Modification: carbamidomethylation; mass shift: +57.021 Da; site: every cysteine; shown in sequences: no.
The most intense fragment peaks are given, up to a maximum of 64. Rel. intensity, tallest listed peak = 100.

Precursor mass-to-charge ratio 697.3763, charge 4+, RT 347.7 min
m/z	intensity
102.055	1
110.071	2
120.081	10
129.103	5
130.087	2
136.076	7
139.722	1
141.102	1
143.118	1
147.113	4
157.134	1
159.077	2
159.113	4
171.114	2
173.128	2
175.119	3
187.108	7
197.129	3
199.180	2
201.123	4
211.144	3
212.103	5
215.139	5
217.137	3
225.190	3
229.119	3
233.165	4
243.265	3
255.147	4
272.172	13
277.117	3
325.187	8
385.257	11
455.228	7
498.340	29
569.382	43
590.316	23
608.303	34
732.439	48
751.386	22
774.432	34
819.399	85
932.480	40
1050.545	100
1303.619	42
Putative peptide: SVVNATPVILTQMLDETNQYALLPR
Reliability: fairly confident, 90%
Molecular formula: C123H204N32O39S; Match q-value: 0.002; Measured neutral mass: 2785.476 Da; Order taken from the database: S1-V2, V3-Q19
Assignments:
102.055 → imm. E
136.076 → imm. Y
159.113 → a2
175.119 → y1
187.108 → b2
197.129 → int(PV)
201.123 → int(LD-28)
211.144 → int(LP)
215.139 → int(LT)
229.119 → int(LD)
255.147 → y2-17
272.172 → y2
385.257 → y3
498.340 → y4
569.382 → y5
732.439 → y6

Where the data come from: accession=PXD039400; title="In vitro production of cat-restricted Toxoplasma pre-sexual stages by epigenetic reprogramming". The study covers Homo sapiens and Toxoplasma gondii RH. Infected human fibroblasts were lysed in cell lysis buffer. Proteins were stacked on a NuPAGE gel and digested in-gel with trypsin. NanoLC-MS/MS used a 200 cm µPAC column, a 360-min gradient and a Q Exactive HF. Sample conditions: strain: RH AP2XII-1 mAID / AP2XI-2 mAID; material: infected human foreskin fibroblast cells; genotype: AP2XII-1 and AP2XI-2 conditional double knockdown (auxin-inducible degron); treatment: indole-3-acetic acid (AP2 depletion); time: 48 h; medium: DMEM with 10% fetal bovine serum. Enzyme used for proteolysis: trypsin. MS used: Q Exactive HF.